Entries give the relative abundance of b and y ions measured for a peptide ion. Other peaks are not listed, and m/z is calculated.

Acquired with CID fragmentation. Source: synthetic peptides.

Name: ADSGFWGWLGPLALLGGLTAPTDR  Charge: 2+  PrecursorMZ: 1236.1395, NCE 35
391.194, 2 "y3" | 478.193, 4 "b5" | 488.246, 35 "y4" | 559.283, 17 "y5"
660.331, 23 "y6" | 664.273, 4 "b6" | 697.904, 3 "y14^2+" | 721.294, 6 "b7"
726.414, 5 "y15^2+" | 773.415, 6 "y7" | 782.956, 3 "y16^2+" | 830.437, 18 "y8"
887.458, 59 "y9" | 904.507, 4 "y18^2+" | 907.373, 19 "b8" | 997.547, 15 "y19^2+"
1000.542, 49 "y10" | 1020.457, 39 "b9" | 1071.081, 16 "y20^2+" | 1077.479, 16 "b10"
1099.591, 5 "y21^2+" | 1113.626, 25 "y11" | 1174.532, 5 "b11" | 1184.663, 19 "y12"
1200.621, 29 "y23^2+" | 1287.616, 11 "b12" | 1297.747, 2 "y13" | 1358.653, 14 "b13"
1394.800, 44 "y14" | 1451.822, 100 "y15" | 1471.737, 29 "b14" | 1564.906, 38 "y16"
1584.821, 18 "b15" | 1641.842, 4 "b16" | 1698.864, 2 "b17" | 1750.985, 11 "y17"
1808.006, 24 "y18" | 1811.948, 13 "b18" | 1912.996, 9 "b19" | 1984.033, 14 "b20"
1994.086, 4 "y19"

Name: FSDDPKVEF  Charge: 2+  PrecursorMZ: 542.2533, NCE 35
166.086, 29 "y1" | 235.108, 16 "b2" | 295.129, 4 "y2" | 350.135, 5 "b3"
394.197, 3 "y3" | 395.193, 3 "b7^2+" | 425.203, 3 "y7^2+" | 459.714, 65 "b8^2+"
465.162, 35 "b4" | 468.719, 16 "y8^2+" | 522.292, 4 "y4" | 562.214, 1 "b5"
619.345, 47 "y5" | 690.309, 4 "b6" | 734.372, 10 "y6" | 789.378, 16 "b7"
849.399, 33 "y7" | 918.420, 100 "b8" | 936.431, 9 "y8"

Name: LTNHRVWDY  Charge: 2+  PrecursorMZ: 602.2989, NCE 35
215.139, 2 "b2" | 297.108, 3 "y2" | 311.675, 2 "b5^2+" | 361.209, 3 "b6^2+"
438.212, 7 "y6^2+" | 454.248, 20 "b7^2+" | 466.241, 6 "b4" | 483.187, 5 "y3"
495.233, 25 "y7^2+" | 511.762, 100 "b8^2+" | 545.757, 17 "y8^2+" | 582.256, 2 "y4"
622.342, 9 "b5" | 721.410, 17 "b6" | 738.357, 11 "y5" | 875.416, 10 "y6"
907.490, 5 "b7" | 989.459, 8 "y7" | 1022.517, 2 "b8"

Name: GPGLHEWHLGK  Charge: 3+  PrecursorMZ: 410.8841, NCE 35
155.081, 5 "b2" | 204.134, 2 "y2" | 212.103, 2 "b3" | 317.218, 6 "y3"
320.682, 12 "y5^2+" | 325.187, 2 "b4" | 385.203, 2 "y6^2+" | 389.188, 2 "b7^2+"
454.277, 27 "y4" | 457.717, 5 "b8^2+" | 462.246, 2 "b5" | 510.275, 6 "y8^2+"
514.259, 4 "b9^2+" | 538.785, 100 "y9^2+" | 542.770, 4 "b10^2+" | 587.312, 3 "y10^2+"
591.289, 5 "b6" | 640.357, 3 "y5" | 769.399, 3 "y6"